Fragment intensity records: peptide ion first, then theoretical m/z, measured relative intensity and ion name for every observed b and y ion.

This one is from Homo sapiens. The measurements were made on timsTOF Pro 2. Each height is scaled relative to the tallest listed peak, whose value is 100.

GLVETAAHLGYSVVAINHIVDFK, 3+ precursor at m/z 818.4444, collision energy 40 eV
(270.181 53) b3,
(294.181 100) y2,
(379.713 20) y6 2+,
(390.206 17) b8 2+,
(399.224 34) b4,
(409.208 37) y3,
(436.735 30) y7 2+,
(475.259 17) b10 2+,
(493.277 17) y8 2+,
(500.271 23) b5,
(508.277 41) y4,
(528.795 45) y9 2+,
(556.790 13) b11 2+,
(571.309 15) b6,
(578.330 48) y10 2+,
(600.306 34) b12 2+,
(621.361 33) y5,
(627.864 14) y11 2+,
(642.346 18) b7,
(649.841 15) b13 2+,
(671.380 29) y12 2+,
(699.375 26) b14 2+,
(734.893 14) b15 2+,
(752.912 6) y13 2+,
(758.420 15) y6,
(779.405 25) b8,
(781.422 7) y14 2+,
(791.435 12) b16 2+,
(837.964 32) y15 2+,
(872.462 68) y7,
(892.489 21) b9,
(906.494 65) y16 2+,
(916.986 13) b18 2+,
(942.012 30) y17 2+,
(949.510 10) b10,
(973.528 23) b19 2+,
(977.531 12) y18 2+,
(985.547 40) y8,
(1023.063 18) b20 2+,
(1028.055 20) y19 2+,
(1056.584 70) y9,
(1080.576 45) b21 2+,
(1092.576 14) y20 2+,
(1112.573 8) b11,
(1142.110 12) y21 2+,
(1154.110 13) b22 2+,
(1155.652 13) y10,
(1198.652 3) y22 2+,
(1199.605 10) b12,
(1254.720 4) y11,
(1298.674 13) b13,
(1341.753 8) y12,
(1397.742 2) b14,
(1468.779 6) b15

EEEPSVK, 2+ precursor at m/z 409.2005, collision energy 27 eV
(246.181 75) y2,
(259.092 50) b2,
(333.213 44) y3,
(388.135 42) b3,
(430.266 100) y4,
(559.309 47) y5,
(688.351 49) y6

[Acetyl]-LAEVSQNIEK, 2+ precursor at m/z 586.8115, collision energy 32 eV
(276.155 25) y2,
(356.182 32) b3,
(455.250 19) b4,
(503.282 38) y4,
(542.282 12) b5,
(631.341 36) y5,
(670.341 25) b6,
(718.373 100) y6,
(817.441 24) y7

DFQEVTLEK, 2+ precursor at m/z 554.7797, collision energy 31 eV
(263.103 43) b2,
(276.155 26) y2,
(389.239 46) y3,
(391.161 38) b3,
(490.287 76) y4,
(520.204 16) b4,
(589.356 100) y5,
(619.272 28) b5,
(718.398 59) y6,
(833.404 38) b7,
(846.457 67) y7,
(962.447 8) b8

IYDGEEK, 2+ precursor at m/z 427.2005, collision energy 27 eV
(276.155 48) y2,
(405.198 15) y3,
(462.219 57) y4,
(577.246 98) y5,
(578.246 66) b5,
(740.310 100) y6

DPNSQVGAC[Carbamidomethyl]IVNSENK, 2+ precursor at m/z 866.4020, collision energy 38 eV
(414.162 62) b4,
(477.230 100) y4,
(542.221 27) b5,
(591.273 69) y5,
(641.289 50) b6,
(690.342 21) y6,
(769.348 23) b8,
(803.426 52) y7,
(1091.515 90) y10